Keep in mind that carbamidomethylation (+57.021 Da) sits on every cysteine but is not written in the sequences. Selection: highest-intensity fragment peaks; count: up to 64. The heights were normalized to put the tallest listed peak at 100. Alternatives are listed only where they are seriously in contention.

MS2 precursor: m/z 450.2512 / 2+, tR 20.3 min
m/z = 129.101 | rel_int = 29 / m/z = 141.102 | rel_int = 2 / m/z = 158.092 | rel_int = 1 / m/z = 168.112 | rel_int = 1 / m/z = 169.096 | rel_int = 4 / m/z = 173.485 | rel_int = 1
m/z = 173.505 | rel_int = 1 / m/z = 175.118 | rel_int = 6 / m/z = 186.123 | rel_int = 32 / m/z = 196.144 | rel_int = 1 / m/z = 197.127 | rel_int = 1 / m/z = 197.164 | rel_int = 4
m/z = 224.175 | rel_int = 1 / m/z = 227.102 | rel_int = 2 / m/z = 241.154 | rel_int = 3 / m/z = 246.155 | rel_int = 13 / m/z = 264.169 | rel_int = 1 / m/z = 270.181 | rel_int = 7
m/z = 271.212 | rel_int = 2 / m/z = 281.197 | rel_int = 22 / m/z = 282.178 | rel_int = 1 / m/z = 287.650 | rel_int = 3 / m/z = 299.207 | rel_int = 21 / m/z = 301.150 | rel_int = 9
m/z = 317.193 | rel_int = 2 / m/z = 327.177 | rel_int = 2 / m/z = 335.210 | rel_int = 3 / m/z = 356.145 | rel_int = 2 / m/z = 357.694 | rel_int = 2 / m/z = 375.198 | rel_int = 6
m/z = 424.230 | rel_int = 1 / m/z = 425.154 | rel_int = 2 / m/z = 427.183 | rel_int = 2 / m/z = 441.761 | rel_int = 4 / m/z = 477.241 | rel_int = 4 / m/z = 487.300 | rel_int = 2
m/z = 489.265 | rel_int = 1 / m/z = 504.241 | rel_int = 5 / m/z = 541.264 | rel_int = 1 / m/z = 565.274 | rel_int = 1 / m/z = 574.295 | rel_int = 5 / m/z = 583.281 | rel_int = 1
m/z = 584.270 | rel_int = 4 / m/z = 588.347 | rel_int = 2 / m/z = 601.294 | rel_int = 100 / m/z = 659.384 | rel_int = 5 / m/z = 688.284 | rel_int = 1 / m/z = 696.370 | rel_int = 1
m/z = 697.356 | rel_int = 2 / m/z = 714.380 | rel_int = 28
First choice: GKLPEEAR (confident, 99%)
PTMs: none; Molecular formula: C38H66N12O13; Mass error: +0.7 ppm; Neutral mass: 898.488 Da; Residues whose order the peaks leave open: G1-K2
Peak annotations:
m/z = 129.101 | rel_int = 29 | label = ? / m/z = 141.102 | rel_int = 2 | label = ? / m/z = 158.092 | rel_int = 1 | label = y1-NH3 / m/z = 168.112 | rel_int = 1 | label = b2-H2O / m/z = 169.096 | rel_int = 4 | label = b2-NH3 / m/z = 173.485 | rel_int = 1 | label = ?
m/z = 173.505 | rel_int = 1 | label = ? / m/z = 175.118 | rel_int = 6 | label = y1 / m/z = 186.123 | rel_int = 32 | label = b2 / m/z = 196.144 | rel_int = 1 | label = ? / m/z = 197.127 | rel_int = 1 | label = ? / m/z = 197.164 | rel_int = 4 | label = ?
m/z = 224.175 | rel_int = 1 | label = ? / m/z = 227.102 | rel_int = 2 | label = internal-PE / m/z = 241.154 | rel_int = 3 | label = ? / m/z = 246.155 | rel_int = 13 | label = y2 / m/z = 264.169 | rel_int = 1 | label = ? / m/z = 270.181 | rel_int = 7 | label = ?
m/z = 271.212 | rel_int = 2 | label = a3 / m/z = 281.197 | rel_int = 22 | label = b3-H2O / m/z = 282.178 | rel_int = 1 | label = b3-NH3 / m/z = 287.650 | rel_int = 3 | label = ? / m/z = 299.207 | rel_int = 21 | label = b3 / m/z = 301.150 | rel_int = 9 | label = y5(2+)
m/z = 317.193 | rel_int = 2 | label = ? / m/z = 327.177 | rel_int = 2 | label = ? / m/z = 335.210 | rel_int = 3 | label = ? / m/z = 356.145 | rel_int = 2 | label = internal-PEE / m/z = 357.694 | rel_int = 2 | label = y6(2+) / m/z = 375.198 | rel_int = 6 | label = y3
m/z = 424.230 | rel_int = 1 | label = ? / m/z = 425.154 | rel_int = 2 | label = ? / m/z = 427.183 | rel_int = 2 | label = internal-PEEA / m/z = 441.761 | rel_int = 4 | label = ? / m/z = 477.241 | rel_int = 4 | label = ? / m/z = 487.300 | rel_int = 2 | label = ?
m/z = 489.265 | rel_int = 1 | label = ? / m/z = 504.241 | rel_int = 5 | label = y4 / m/z = 541.264 | rel_int = 1 | label = ? / m/z = 565.274 | rel_int = 1 | label = ? / m/z = 574.295 | rel_int = 5 | label = ? / m/z = 583.281 | rel_int = 1 | label = y5-H2O
m/z = 584.270 | rel_int = 4 | label = y5-NH3 / m/z = 588.347 | rel_int = 2 | label = ? / m/z = 601.294 | rel_int = 100 | label = y5 / m/z = 659.384 | rel_int = 5 | label = ? / m/z = 688.284 | rel_int = 1 | label = ? / m/z = 696.370 | rel_int = 1 | label = y6-H2O
m/z = 697.356 | rel_int = 2 | label = y6-NH3 / m/z = 714.380 | rel_int = 28 | label = y6

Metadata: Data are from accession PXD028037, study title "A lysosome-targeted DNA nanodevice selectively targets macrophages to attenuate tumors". Sampled organism(s): Mus musculus. The proteins had been digested by trypsin. The peptide ions were fragmented by HCD; the mass spectrometer was Orbitrap Fusion Lumos.